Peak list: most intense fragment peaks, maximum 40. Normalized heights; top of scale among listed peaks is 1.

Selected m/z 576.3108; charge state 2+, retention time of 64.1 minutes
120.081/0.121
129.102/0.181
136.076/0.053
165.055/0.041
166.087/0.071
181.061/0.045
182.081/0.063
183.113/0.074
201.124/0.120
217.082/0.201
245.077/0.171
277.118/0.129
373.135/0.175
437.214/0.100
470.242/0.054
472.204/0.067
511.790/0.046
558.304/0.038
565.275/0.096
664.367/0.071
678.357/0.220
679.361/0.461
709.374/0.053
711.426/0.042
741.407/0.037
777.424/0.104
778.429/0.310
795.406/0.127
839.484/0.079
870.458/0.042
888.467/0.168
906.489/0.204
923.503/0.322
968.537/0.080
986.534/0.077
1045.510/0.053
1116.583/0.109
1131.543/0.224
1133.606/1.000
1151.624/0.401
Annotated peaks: 166.087 y1, 664.367 y5, 795.406 y6, 923.503 y7, 511.790 y8 2+, 986.534 b8, 277.118 y2-H2O, 470.242 b4-H2O, 711.426 b6-H2O, 839.484 b7-H2O, 201.124 a2, 120.081 F immonium
Likeliest peptide: EVKMKLQEF
Confidence in the match: 99%
PTMs: none
Chemical formula: C52H86N12O15S
Monoisotopic mass: 1150.6056 Da
Precursor error: +1.2 ppm
Cleavages seen: 5 of 8
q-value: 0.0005
Protein match: Histone deacetylase 4 (HDAC4, P56524)
Position in protein: 170-178
Residues whose order the peaks leave open: K5-E8
Likely co-fragmented peptide: DEQVLQRDF/2 at m/z 575.28, with 245.077 b2, 373.135 b3, 437.214 y3, 472.204 b4, 565.275 y4, 678.357 y5, 777.424 y6

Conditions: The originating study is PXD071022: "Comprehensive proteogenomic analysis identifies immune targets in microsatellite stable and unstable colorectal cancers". The sample comes from Homo sapiens. Conditions of this sample: material: primary tumor tissue (large intestine); clinical group: colorectal adenocarcinoma; extract: HLA class I peptides (W6/32 immunoprecipitation). No protease was used to prepare these peptides. Acquisition instrument: Orbitrap Ascend.